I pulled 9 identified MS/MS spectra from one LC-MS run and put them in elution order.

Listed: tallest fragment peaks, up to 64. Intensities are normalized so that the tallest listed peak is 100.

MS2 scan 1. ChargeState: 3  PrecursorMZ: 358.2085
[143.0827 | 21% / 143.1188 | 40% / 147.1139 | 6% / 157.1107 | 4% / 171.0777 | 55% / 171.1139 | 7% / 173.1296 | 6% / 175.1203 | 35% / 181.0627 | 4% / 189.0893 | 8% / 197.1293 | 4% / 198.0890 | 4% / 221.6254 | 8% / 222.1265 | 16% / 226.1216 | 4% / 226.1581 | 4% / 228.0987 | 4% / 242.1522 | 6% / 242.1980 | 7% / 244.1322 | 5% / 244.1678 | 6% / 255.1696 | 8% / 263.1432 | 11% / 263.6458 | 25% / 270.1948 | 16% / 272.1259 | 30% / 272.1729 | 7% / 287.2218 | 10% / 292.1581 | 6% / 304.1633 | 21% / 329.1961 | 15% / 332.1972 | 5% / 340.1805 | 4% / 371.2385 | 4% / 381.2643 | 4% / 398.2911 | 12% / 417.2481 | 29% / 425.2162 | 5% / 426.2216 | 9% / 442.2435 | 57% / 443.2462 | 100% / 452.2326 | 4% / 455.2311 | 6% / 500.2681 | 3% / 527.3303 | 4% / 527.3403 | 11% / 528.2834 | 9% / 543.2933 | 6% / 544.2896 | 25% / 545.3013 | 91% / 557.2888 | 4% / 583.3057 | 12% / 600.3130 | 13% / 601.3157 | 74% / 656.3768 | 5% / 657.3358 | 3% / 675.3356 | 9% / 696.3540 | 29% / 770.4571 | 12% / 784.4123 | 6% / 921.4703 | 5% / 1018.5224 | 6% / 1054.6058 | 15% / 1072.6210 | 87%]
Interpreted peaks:
m/z 175.1203: y1 +R
m/z 304.1633: y2 +E
m/z 417.2481: y3 +I
m/z 675.3356: y5 +EE
m/z 270.1948: b2 +RL
m/z 398.2911: b3 +K
m/z 527.3303: b4 +E
m/z 656.3768: b5 +E
m/z 157.1107: y1-H2O
m/z 528.2834: y4-H2O
m/z 381.2643: b3-NH3
m/z 242.1980: a2
m/z 1072.6210: precursor
Candidate sequences: {"RLKEEIER": "90%"}
Modified residues: none
Calculated mass: 1071.6037 Da
Order not fixed by the main ion series: R1-L2

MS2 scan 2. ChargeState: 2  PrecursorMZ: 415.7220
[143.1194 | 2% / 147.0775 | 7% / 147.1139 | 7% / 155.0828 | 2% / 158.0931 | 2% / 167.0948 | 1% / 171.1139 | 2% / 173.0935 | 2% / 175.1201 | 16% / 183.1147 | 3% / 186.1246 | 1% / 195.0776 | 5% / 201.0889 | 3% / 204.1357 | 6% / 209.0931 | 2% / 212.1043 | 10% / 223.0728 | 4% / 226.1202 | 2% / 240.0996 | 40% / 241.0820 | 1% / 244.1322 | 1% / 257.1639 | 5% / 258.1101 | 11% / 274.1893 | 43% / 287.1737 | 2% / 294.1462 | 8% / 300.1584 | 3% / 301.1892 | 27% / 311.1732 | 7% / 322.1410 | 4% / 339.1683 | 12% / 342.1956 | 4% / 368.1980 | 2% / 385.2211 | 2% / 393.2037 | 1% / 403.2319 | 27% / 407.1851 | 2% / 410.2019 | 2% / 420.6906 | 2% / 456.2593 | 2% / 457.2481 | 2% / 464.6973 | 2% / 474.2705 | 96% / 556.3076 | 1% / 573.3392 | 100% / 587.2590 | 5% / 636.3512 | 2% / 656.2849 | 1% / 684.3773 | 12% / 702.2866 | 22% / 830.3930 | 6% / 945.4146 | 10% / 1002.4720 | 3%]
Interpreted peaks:
m/z 175.1201: y1 +R
m/z 274.1893: y2 +V
m/z 403.2319: y3 +E
m/z 474.2705: y4 +A
m/z 573.3392: y5 +V
m/z 287.1737: y5(2+)
m/z 258.1101: b2 +EQ
m/z 158.0931: y1-NH3
m/z 257.1639: y2-NH3
m/z 385.2211: y3-H2O
m/z 456.2593: y4-H2O
m/z 457.2481: y4-NH3
m/z 556.3076: y5-NH3
m/z 684.3773: y6-NH3
m/z 342.1956: y6-H2O(2+)
m/z 240.0996: b2-H2O
m/z 241.0820: b2-NH3
m/z 339.1683: b3-H2O
m/z 410.2019: b4-H2O
m/z 143.1194: VA-CO internal
m/z 171.1139: VA internal
m/z 173.0935: AE-CO internal
m/z 201.0889: AE internal
m/z 300.1584: VAE internal
Candidate sequences: {"EQVAEVR": "99%"}
Modified residues: none
Calculated mass: 829.4294 Da
Order not fixed by the main ion series: E1-Q2

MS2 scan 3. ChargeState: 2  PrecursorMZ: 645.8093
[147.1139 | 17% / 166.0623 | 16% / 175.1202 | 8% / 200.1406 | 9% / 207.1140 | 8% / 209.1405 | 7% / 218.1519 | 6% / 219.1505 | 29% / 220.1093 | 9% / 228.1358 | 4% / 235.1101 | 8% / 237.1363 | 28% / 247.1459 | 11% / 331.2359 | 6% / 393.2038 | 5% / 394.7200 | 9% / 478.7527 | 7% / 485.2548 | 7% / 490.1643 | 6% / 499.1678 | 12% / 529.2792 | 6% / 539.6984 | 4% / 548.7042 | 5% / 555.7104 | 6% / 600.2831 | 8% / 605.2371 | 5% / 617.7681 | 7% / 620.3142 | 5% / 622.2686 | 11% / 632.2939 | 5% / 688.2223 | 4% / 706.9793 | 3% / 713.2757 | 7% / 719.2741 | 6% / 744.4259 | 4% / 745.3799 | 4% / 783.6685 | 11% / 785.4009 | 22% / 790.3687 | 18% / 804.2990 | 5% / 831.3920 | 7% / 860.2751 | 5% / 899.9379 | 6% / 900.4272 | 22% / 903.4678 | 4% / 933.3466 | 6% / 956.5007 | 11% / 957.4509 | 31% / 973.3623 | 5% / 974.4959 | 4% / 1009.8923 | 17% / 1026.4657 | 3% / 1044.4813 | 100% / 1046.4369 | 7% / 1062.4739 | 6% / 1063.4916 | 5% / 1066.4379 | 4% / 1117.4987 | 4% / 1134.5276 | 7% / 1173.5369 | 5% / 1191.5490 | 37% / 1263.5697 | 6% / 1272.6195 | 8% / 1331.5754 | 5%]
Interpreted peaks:
m/z 175.1202: y1 +R
m/z 485.2548: y3 +FY
m/z 600.2831: y4 +D
m/z 785.4009: y6 +GK
m/z 393.2038: y6(2+)
m/z 900.4272: y7 +D
m/z 957.4509: y8 +G
m/z 1044.4813: y9 +S
m/z 1191.5490: y10 +F
m/z 247.1459: b2 +VF
m/z 1026.4657: y9-H2O
m/z 1173.5369: y10-H2O
m/z 219.1505: a2
m/z 207.1140: FS-CO internal
m/z 235.1101: FS internal
Candidate sequences: {"VFSGDGKDFYR": "99%"}
Modified residues: none
Calculated mass: 1289.6041 Da
Order not fixed by the main ion series: G6-K7, F9-Y10

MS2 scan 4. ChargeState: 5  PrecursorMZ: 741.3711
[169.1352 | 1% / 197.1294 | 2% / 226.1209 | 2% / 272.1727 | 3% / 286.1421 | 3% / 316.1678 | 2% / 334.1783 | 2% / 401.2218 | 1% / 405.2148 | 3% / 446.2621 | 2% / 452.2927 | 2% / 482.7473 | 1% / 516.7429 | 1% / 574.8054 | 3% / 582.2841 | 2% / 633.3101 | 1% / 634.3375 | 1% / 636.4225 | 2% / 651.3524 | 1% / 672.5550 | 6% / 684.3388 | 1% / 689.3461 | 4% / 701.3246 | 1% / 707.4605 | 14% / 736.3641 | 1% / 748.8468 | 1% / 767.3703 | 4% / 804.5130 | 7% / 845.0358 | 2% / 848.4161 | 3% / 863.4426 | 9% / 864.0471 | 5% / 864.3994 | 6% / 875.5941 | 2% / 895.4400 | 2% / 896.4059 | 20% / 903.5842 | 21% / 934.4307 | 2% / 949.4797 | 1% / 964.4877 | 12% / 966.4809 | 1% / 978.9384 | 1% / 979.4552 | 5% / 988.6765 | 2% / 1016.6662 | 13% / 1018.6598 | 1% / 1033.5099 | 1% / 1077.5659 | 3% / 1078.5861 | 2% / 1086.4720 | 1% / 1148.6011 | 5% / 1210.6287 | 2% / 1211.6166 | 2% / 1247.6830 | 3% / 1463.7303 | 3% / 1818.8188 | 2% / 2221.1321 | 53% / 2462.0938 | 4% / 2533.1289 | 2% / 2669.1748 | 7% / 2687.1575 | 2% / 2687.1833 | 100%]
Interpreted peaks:
m/z 767.3703: y7
m/z 895.4400: y8 +Q
m/z 516.7429: y9(2+) +H
m/z 1818.8188: y16
m/z 2462.0938: y21
m/z 2533.1289: y22 +A
m/z 845.0358: y22(3+)
m/z 864.0471: y23(3+) +G
m/z 2687.1833: y24 +P
m/z 896.4059: y24(3+)
m/z 636.4225: b6
m/z 707.4605: b7 +A
m/z 804.5130: b8 +P
m/z 903.5842: b9 +V
m/z 452.2927: b9(2+)
m/z 1016.6662: b10 +L
m/z 2669.1748: y24-H2O
m/z 988.6765: a10
m/z 169.1352: PV-CO internal
m/z 197.1294: PV internal
m/z 226.1209: PGA internal
Candidate sequences: {"RPGIIVAPVLPGAYQQSHSQGYGYMHQTSVSSMR": "90%"}
Modified residues: none
Calculated mass: 3701.8195 Da
Order not fixed by the main ion series: R1-V6, Y14-H18, S19-M25, T28-R34

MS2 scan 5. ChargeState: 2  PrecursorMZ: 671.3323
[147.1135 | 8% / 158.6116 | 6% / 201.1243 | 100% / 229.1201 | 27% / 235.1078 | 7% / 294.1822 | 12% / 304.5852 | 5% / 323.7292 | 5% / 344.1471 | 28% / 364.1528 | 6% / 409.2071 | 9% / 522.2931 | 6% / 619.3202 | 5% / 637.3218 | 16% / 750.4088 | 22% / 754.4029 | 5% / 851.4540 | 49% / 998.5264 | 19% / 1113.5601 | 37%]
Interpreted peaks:
m/z 147.1135: y1 +K
m/z 294.1822: y2 +F
m/z 409.2071: y3 +D
m/z 522.2931: y4 +L
m/z 637.3218: y5 +D
m/z 750.4088: y6 +I
m/z 851.4540: y7 +T
m/z 998.5264: y8 +F
m/z 1113.5601: y9 +D
m/z 229.1201: b2 +DL
m/z 344.1471: b3 +D
m/z 619.3202: y5-H2O
m/z 201.1243: a2
m/z 364.1528: DFT internal
Candidate sequences: {"DLDFTIDLDFK": "99%"}
Modified residues: none
Calculated mass: 1340.6500 Da
Order not fixed by the main ion series: D1-L2

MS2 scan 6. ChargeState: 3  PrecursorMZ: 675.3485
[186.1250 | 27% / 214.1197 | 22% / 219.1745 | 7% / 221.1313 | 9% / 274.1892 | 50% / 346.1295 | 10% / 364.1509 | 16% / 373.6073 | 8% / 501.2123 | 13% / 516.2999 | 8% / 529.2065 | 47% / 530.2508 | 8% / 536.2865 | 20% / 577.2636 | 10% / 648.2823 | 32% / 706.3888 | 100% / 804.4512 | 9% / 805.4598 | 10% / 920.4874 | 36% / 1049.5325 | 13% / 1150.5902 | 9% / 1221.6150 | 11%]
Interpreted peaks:
m/z 274.1892: y2 +VR
m/z 536.2865: y4 +FD
m/z 706.3888: y6 +GI
m/z 805.4598: y7 +V
m/z 920.4874: y8 +D
m/z 1049.5325: y9 +E
m/z 1221.6150: y11 +AT
m/z 214.1197: b2 +NV
m/z 577.2636: b5 +TFD
m/z 186.1250: a2
m/z 364.1509: TFD internal
Candidate sequences: {"NVTFDIIATEDVGIFDVR": "99%"}
Modified residues: none
Calculated mass: 2023.0262 Da
Order not fixed by the main ion series: N1-V2, T3-D5, A8-T9, G13-I14, F15-D16, V17-R18

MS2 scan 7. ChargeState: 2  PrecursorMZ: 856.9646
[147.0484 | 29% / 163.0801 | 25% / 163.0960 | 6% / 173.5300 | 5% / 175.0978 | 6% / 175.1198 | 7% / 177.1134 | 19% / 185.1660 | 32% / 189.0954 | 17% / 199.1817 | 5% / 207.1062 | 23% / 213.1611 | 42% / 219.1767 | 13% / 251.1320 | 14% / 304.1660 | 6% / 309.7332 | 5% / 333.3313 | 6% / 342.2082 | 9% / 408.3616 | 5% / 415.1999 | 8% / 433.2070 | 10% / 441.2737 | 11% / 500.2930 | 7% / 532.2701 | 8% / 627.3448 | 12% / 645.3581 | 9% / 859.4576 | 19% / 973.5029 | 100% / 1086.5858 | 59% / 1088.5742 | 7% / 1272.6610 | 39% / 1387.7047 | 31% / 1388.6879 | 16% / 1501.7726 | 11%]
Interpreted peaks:
m/z 175.1198: y1 +R
m/z 304.1660: y2 +E
m/z 433.2070: y3 +E
m/z 532.2701: y4 +V
m/z 645.3581: y5 +L
m/z 859.4576: y7 +DV
m/z 973.5029: y8 +N
m/z 1086.5858: y9 +I
m/z 1272.6610: y10 +W
m/z 1387.7047: y11 +D
m/z 213.1611: b2 +VL
m/z 441.2737: b4 +LD
m/z 415.1999: y3-H2O
m/z 185.1660: a2
Candidate sequences: {"VLLDWINDVLVEER": "99%"}
Modified residues: none
Calculated mass: 1711.9145 Da
Order not fixed by the main ion series: V1-L2, D8-V9

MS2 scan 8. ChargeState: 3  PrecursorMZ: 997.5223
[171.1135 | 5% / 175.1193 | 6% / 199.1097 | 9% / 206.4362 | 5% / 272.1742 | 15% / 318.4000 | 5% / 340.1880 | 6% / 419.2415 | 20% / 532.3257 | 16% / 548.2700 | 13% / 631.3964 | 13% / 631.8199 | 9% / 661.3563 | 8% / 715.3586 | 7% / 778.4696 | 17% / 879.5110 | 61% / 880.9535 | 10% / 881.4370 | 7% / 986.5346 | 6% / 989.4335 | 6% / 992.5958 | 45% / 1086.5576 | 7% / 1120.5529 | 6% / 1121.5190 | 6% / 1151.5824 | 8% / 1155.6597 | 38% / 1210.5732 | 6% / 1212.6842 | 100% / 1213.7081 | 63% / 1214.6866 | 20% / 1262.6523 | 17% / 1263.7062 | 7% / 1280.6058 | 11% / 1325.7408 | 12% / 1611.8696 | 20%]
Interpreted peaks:
m/z 175.1193: y1 +R
m/z 272.1742: y2 +P
m/z 419.2415: y3 +F
m/z 532.3257: y4 +L
m/z 631.3964: y5 +V
m/z 778.4696: y6 +F
m/z 879.5110: y7 +T
m/z 992.5958: y8 +I
m/z 1155.6597: y9 +Y
m/z 1212.6842: y10 +G
m/z 1611.8696: y14
m/z 548.2700: b5-H2O
m/z 661.3563: b6-H2O
m/z 1120.5529: b10-H2O
m/z 631.8199: b12-H2O(2+)
m/z 881.4370: b17-NH3(2+)
m/z 199.1097: a2
m/z 171.1135: AV internal
m/z 340.1880: PLE internal
Candidate sequences: {"EPPLELKDTDAAVGDNIGYITFVLFPR": "90%"}
Modified residues: none
Calculated mass: 2989.5437 Da
Order not fixed by the main ion series: E1-V13, G14-I17

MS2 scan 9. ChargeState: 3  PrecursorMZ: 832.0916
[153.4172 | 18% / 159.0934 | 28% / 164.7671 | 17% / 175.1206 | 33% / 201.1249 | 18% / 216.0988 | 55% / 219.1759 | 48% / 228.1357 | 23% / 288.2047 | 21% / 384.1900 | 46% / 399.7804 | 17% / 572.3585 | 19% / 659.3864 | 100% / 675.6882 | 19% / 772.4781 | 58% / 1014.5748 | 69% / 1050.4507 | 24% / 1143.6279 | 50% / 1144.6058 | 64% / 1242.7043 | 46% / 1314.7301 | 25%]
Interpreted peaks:
m/z 175.1206: y1 +R
m/z 288.2047: y2 +L
m/z 572.3585: y5 +GNL
m/z 659.3864: y6 +S
m/z 772.4781: y7 +L
m/z 1014.5748: y9 +NQ
m/z 1143.6279: y10 +E
m/z 1242.7043: y11 +V
m/z 216.0988: b2 +NT
m/z 384.1900: b4-H2O
m/z 1050.4507: b10-H2O
m/z 201.1249: SI internal
m/z 228.1357: NL internal
Candidate sequences: {"NTSVSMVDFSIAVENQLSGNLLR": "90%"}
Modified residues: none
Calculated mass: 2493.2533 Da
Order not fixed by the main ion series: N1-T2, S3-A12, N15-Q16, G19-L21

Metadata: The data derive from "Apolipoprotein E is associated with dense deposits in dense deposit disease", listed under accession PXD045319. Sample origin: Homo sapiens. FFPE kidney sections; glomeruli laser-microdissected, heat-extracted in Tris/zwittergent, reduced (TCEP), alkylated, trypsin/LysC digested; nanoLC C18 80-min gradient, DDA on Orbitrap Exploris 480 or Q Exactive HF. The sample: material: laser-microdissected glomeruli (FFPE kidney biopsy); clinical group: C3 glomerulonephritis. Proteolytic enzyme: trypsin.